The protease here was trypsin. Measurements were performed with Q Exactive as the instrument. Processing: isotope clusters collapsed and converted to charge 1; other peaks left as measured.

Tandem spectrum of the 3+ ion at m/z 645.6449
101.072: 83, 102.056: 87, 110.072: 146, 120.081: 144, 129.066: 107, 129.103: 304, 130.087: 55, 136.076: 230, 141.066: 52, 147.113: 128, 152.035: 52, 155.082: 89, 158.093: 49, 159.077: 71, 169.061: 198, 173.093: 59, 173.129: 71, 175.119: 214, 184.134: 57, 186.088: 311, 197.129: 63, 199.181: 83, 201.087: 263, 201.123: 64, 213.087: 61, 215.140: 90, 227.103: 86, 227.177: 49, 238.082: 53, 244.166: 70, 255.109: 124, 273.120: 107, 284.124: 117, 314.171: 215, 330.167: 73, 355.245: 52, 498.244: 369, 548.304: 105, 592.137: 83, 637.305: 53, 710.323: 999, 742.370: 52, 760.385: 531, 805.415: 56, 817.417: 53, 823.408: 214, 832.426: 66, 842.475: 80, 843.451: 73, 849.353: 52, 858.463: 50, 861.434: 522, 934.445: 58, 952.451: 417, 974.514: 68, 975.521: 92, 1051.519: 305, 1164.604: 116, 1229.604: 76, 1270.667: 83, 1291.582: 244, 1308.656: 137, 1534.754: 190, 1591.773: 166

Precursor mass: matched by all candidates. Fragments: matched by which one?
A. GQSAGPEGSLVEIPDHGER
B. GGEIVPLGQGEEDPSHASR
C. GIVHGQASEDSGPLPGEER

A, namely GQSAGPEGSLVEIPDHGER. The matched b and y ions number 12 for A, 1 for B and 1 for C.

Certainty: 0.99
Interpreted peaks:
101.072 → imm(Q)
102.056 → imm(E)
110.072 → imm(H)
129.066 → int(AG)
141.066 → int(SA-H2O)
155.082 → int(GP)
158.093 → a2
159.077 → int(SA)
169.061 → b2-NH3
173.129 → int(SL-CO)
175.119 → y1
186.088 → b2
201.123 → int(SL)
213.087 → int(PD)
227.103 → int(PE)
255.109 → b3-H2O
273.120 → b3
284.124 → int(GPE)
498.244 → y4
710.323 → y6
823.408 → y7
934.445 → y8-H2O
952.451 → y8
1051.519 → y9
1164.604 → y10
1308.656 → y12
1534.754 → y14
1591.773 → y15